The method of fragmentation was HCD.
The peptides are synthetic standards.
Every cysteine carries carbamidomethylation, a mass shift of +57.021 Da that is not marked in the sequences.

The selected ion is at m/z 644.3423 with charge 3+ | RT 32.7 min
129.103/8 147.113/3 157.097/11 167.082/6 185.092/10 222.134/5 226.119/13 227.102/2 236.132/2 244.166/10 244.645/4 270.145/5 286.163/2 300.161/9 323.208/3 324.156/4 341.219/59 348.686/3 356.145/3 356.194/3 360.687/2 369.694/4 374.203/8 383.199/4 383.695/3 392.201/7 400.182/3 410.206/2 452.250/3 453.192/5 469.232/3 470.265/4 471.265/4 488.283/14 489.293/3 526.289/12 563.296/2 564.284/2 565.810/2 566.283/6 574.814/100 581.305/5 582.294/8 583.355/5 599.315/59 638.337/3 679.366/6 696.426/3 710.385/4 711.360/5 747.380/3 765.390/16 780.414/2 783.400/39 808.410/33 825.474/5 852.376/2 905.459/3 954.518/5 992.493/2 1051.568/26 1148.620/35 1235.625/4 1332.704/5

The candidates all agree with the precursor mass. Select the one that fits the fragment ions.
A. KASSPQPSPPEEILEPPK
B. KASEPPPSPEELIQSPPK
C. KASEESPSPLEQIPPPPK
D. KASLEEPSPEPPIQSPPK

A fits best. Count the b and y ions that match: 19 for A, 3 for B, 4 for C and 3 for D.

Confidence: 0.99
Peak assignments: 574.814 [y10^2]; 341.219 [y3]; 599.315 [b6]; 783.400 [b8]; 1148.620 [y10]; 1051.568 [y9]; 765.390 [b8-H2O]; 226.119 [PQ internal]; 526.289 [y9^2]; 157.097 [SP-CO internal]; 185.092 [SP internal]; 244.166 [y2]; 300.161 [b6^2]; 129.103 [y1-H2O]; 374.203 [b4]; 582.294 [b6-NH3]; 392.201 [b8^2]; 566.283 [PPEEI internal]; 167.082 [SP-H2O internal]; 679.366 [PPEEIL internal]; 711.360 [PEEILE internal]; 1332.704 [y12]; 581.305 [b6-H2O]; 825.474 [y7]; 954.518 [y8]; 270.145 [b3-NH3]; 324.156 [PPE internal]; 383.199 [b8-H2O^2]; 470.265 [y4]; 356.194 [b4-H2O]; 348.686 [b7^2]; 400.182 [SSPQ internal]; 356.145 [PEE internal]; 323.208 [y3-H2O]; 452.250 [y4-H2O]; 696.426 [y6]; 147.113 [y1]; 638.337 [prec-H2O^3]; 469.232 [PEEI internal]; 236.132 [b5^2]; 565.810 [y10-H2O^2]; 410.206 [SPQP internal]; 227.102 [PE internal]